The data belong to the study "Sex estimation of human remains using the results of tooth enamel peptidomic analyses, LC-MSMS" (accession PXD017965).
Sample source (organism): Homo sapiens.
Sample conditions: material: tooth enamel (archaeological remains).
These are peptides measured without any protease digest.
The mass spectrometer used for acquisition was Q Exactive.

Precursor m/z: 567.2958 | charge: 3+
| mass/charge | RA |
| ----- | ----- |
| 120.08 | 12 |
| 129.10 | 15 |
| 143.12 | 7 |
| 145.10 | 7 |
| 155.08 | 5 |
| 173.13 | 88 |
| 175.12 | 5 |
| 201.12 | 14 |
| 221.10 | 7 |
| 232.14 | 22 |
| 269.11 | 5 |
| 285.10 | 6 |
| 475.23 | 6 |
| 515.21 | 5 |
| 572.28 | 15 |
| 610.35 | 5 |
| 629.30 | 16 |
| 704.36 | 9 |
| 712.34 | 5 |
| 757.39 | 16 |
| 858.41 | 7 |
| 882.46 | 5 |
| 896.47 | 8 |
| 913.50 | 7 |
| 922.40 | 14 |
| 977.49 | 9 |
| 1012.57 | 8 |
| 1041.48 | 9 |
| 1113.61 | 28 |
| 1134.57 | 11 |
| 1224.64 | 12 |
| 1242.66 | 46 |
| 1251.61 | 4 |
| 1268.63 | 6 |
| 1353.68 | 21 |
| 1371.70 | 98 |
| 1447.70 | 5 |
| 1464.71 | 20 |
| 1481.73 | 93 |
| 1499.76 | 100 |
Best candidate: SLQEETVRKGPAGDRG (99%)
Monoisotopic mass: 1698.8649 Da | Intensity explained: 65% | Backbone bonds with an ion: 11 of 15 | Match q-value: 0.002 | Measured neutral mass: 1698.866 Da | Residues whose order the peaks leave open: S1-L2, A12-D14, R15-G16
Ion assignments: 155.08 -> GP internal | 173.13 -> a2 | 201.12 -> b2 | 232.14 -> y2 | 475.23 -> y5 | 572.28 -> y6 | 629.30 -> y7 | 757.39 -> y8 | 896.47 -> y9-NH3 | 913.50 -> y9 | 1012.57 -> y10 | 1113.61 -> y11 | 1224.64 -> y12-H2O | 1242.66 -> y12 | 1353.68 -> y13-H2O | 1371.70 -> y13 | 1499.76 -> y14